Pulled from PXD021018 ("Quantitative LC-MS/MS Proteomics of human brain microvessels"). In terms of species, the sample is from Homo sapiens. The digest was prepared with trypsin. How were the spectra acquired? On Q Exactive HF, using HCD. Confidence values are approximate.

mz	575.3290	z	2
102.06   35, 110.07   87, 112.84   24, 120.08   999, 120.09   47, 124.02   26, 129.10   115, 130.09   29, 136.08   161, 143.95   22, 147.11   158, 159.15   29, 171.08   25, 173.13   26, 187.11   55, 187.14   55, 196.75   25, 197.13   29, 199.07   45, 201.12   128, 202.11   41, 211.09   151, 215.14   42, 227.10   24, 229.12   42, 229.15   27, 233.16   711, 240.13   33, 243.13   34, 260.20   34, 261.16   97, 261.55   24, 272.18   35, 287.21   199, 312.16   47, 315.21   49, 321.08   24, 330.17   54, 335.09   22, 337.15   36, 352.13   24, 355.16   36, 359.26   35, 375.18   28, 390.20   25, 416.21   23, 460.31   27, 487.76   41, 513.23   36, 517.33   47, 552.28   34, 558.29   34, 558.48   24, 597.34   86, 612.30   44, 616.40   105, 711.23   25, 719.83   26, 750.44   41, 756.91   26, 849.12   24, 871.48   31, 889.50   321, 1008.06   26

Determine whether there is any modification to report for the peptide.
Modifications to report: none.

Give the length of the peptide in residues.
Number of residues: 11.

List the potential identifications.
#1 FIGTDVGTVLK, 0.99

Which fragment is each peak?
147.11 [y1], 260.20 [y2], 359.26 [y3], 460.31 [y4], 517.33 [y5], 616.40 [y6], 889.50 [y9], 261.16 [b2], 129.10 [y1-H2O], 130.09 [y1-NH3], 871.48 [y9-H2O], 233.16 [a2], 173.13 [int. TV-CO], 201.12 [int. TV], 120.08 [immonium F]

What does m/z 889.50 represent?
m/z 889.50, ion y9, the last 9 residues (GTDVGTVLK), charge 1+.